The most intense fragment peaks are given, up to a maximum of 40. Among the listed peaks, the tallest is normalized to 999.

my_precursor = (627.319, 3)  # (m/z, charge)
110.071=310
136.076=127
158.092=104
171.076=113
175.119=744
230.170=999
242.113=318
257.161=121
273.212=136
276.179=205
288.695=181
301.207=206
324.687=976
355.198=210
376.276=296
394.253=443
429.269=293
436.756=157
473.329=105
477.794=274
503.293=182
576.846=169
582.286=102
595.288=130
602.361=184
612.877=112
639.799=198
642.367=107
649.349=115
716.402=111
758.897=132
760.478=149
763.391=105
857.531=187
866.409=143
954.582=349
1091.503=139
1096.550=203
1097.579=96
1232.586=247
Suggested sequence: (+229.16)-RFN(+0.98)SANEDNVTQVR
Match probability: 70%
Other possibilities: (+229.16)-RFNSANEDN(+0.98)VTQVR 5%; something else 25%
The peaks do not settle the modification site.
Peaks accounted for (first sequence):
110.071=310 ?
136.076=127 ?
158.092=104 y1-NH3
171.076=113 ?
175.119=744 y1
230.170=999 tag ion
242.113=318 ?
257.161=121 y2-NH3
273.212=136 ?
276.179=205 ?
288.695=181 ?
301.207=206 ?
324.687=976 b3++
355.198=210 ?
376.276=296 ?
394.253=443 ?
429.269=293 ?
436.756=157 ?
473.329=105 ?
477.794=274 ?
503.293=182 y4
576.846=169 ?
582.286=102 ?
595.288=130 ?
602.361=184 y5
612.877=112 ?
639.799=198 b9++
642.367=107 ?
649.349=115 ?
716.402=111 y6
758.897=132 ?
760.478=149 ?
763.391=105 ?
857.531=187 ?
866.409=143 ?
954.582=349 ?
1091.503=139 ?
1096.550=203 ?
1097.579=96 ?
1232.586=247 y11

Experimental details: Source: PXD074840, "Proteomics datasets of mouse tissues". The origin of the sample is Mus musculus. Sample conditions: strain: C57BL/6N; sex: male and female mixed in TMT set. The digesting enzyme was trypsin. Peptides were fragmented with HCD and the spectra were recorded on Orbitrap Exploris 240.